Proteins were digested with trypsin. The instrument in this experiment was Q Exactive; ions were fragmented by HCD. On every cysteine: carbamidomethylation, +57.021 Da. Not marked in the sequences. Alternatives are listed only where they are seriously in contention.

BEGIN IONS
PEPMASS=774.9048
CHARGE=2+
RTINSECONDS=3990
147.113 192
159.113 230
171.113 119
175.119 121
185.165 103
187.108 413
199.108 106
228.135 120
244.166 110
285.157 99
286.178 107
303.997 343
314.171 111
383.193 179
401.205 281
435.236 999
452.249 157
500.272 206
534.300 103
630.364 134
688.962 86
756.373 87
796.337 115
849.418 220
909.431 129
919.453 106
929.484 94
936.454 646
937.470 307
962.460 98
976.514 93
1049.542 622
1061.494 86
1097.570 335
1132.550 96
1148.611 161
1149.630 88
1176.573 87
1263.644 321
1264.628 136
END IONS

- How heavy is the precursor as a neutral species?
  With 1.00728 as the proton mass, (m/z − 1.00728) × 2 = 1547.795 Da.

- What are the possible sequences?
  SVVDVISNNSVPYR (0.99)

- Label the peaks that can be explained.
  y_1 (175.119), y_3 (435.236), y_4 (534.300), y_7 (849.418), y_8 (936.454), y_9 (1049.542), y_10 (1148.611), y_11 (1263.644), b_2 (187.108), b_3 (286.178), b_4 (401.205), b_5 (500.272), b_4-H2O (383.193), a_2 (159.113), int VVD (314.171)

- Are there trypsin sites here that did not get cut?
  None present.

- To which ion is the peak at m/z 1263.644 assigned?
  m/z 1263.644 corresponds to y_11, i.e. the last 11 residues (DVISNNSVPYR), charge 1+.